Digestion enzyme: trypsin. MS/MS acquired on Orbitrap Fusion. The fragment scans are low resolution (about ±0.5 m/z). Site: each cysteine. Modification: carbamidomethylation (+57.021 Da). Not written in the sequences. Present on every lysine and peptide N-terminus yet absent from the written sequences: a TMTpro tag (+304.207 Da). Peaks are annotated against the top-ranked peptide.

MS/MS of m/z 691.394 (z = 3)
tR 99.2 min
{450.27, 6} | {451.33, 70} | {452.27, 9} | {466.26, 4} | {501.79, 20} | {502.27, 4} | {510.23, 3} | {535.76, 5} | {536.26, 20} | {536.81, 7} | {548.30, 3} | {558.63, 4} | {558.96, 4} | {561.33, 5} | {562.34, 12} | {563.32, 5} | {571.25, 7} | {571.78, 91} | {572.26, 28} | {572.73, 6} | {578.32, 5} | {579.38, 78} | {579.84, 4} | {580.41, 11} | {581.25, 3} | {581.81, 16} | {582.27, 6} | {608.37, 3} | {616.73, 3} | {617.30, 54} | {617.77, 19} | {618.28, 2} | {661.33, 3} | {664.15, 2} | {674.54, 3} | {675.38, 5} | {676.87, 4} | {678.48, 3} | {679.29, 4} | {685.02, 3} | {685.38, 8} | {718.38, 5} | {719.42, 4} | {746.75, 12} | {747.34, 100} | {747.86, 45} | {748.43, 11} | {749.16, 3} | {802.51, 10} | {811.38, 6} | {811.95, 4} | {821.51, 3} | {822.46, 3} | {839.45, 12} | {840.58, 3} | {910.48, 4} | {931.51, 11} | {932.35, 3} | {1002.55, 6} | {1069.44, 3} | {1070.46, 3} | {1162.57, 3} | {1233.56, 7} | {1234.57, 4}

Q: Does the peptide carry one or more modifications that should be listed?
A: No, there is none to report.

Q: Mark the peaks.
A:
y1 +K: 451.33
y2 +Q: 579.38
y4 +FL: 839.45
y5 +A: 910.48
y6^2 +C: 536.26
y7^2 +A: 571.78
b5: 802.51
b6 +E: 931.51
b6^2: 466.26
b7 +A: 1002.55
b7^2: 501.79
b8 +C: 1162.57
b8^2: 581.81
b9 +A: 1233.56
b9^2: 617.30
b11^2 +FL: 747.34
b12^2 +Q: 811.38
y2-18: 561.33
y2-17: 562.34
y3-17: 675.38
y4-18: 821.51
a3: 548.30
prec-18^3: 685.38
y1+i: 452.27
y2-17+i: 563.32
y4+i: 840.58
b6+i: 932.35
b9+i: 1234.57

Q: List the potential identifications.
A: SSPLLEACAFLQK
Chance of being right: 99%

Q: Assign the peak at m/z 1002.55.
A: It is b7 at m/z 1002.55: the first 7 residues (SSPLLEA), charge 1+.